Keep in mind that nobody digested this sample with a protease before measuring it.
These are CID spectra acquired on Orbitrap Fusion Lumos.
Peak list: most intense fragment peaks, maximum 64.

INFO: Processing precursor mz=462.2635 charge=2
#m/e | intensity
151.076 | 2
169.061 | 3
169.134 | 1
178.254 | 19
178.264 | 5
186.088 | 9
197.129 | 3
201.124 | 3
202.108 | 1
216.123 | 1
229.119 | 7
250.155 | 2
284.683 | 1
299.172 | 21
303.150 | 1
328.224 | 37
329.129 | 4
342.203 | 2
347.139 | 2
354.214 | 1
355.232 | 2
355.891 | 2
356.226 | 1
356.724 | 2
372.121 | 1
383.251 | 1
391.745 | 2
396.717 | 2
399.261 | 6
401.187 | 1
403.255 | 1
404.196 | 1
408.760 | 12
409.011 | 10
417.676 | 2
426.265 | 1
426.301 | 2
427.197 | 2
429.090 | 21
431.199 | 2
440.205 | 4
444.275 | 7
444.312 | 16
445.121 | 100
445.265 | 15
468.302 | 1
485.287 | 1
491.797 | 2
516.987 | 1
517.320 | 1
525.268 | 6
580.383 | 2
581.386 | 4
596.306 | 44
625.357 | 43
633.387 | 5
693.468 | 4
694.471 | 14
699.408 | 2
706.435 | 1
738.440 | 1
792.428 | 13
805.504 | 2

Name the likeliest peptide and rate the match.
GQLPEAPVI [very high]

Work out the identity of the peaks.
596.31 (b6+) | 625.36 (y6+) | 328.22 (y3+) | 299.17 (b3+) | 792.43 (b8+) | 186.09 (b2+) | 525.27 (b5+) | 399.26 (y4+) | 169.06 (b2-NH3+) | 738.44 (y7+)

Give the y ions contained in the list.
y3, y4, y6 and y7.

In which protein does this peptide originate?
Double-stranded RNA-specific adenosine deaminase (ADAR, P55265), residues 49 to 57.